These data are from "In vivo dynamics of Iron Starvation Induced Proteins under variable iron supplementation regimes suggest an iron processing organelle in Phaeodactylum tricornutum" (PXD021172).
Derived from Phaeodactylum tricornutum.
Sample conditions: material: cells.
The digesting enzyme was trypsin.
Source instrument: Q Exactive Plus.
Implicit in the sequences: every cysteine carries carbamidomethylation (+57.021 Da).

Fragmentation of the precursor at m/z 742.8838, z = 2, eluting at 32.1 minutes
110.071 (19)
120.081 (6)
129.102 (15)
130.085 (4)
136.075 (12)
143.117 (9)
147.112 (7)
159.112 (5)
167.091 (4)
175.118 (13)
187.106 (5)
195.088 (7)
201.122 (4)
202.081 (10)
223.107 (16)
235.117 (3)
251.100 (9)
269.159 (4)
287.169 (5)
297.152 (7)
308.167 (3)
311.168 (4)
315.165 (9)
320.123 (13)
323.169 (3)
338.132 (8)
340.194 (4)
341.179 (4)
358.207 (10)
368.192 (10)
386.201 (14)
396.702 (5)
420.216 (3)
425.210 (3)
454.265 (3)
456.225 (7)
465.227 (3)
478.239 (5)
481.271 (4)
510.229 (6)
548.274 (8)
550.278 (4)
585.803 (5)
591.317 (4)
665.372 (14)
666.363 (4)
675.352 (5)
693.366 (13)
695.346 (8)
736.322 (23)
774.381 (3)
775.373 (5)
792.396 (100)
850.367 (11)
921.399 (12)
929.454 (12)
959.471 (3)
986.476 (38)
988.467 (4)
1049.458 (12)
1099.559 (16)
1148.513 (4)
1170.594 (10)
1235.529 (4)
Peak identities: 110.071 immonium H, 120.081 immonium F, 167.091 internal GH-CO, 175.118 y1, 195.088 internal GH, 201.122 internal SL, 202.081 b3, 235.117 internal HP, 287.169 a4, 297.152 b4-H2O, 315.165 b4, 358.207 a5, 368.192 b5-H2O, 386.201 b5, 396.702 y8²⁺, 420.216 y4, 456.225 y9-H2O²⁺, 465.227 y9²⁺, 481.271 b6-H2O, 548.274 y6, 550.278 y11²⁺, 585.803 y12²⁺, 665.372 a8, 675.352 b8-H2O, 693.366 b8, 695.346 y7, 774.381 y8-H2O, 775.373 y8-NH3, 792.396 y8, 929.454 y9, 986.476 y10, 1099.559 y11, 1170.594 y12
Putative peptide: GGSLALGHPFGATGSR
Confidence in the match: 99%
Elemental formula: C64H101N21O20
Precursor mass error: -0.1 ppm
Share of listed intensity explained: 63%
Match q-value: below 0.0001
Neutral mass: 1483.753 Da
Residues the ladder does not order: G1-S3, G11-A12, T13-S15